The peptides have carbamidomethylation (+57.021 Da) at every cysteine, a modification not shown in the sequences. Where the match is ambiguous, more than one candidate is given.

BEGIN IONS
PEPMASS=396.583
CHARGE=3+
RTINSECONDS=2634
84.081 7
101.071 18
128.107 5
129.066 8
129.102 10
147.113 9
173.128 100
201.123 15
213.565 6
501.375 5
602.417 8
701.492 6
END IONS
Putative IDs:
#1 TVGAGTVTKILK: low, 45%
#2 TVGAGTVTKIIK: low, 45%
Mass alone cannot separate the I and L versions.
Observed mass: 1186.727 Da
Annotated peaks, taking the likeliest candidate: 147.113 = y1, 501.375 = y4, 602.417 = y5, 701.492 = y6, 201.123 = b2, 129.102 = y1-H2O, 173.128 = a2, 101.071 = int(GA-CO), 129.066 = int(GA), 84.081 = immonium K-NH3

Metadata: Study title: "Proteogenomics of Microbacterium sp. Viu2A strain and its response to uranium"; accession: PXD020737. In terms of species, the sample is from Microbacterium sp. Experimental condition: strain: Viu2A. Proteolysis: trypsin. MS/MS acquired on Q Exactive HF.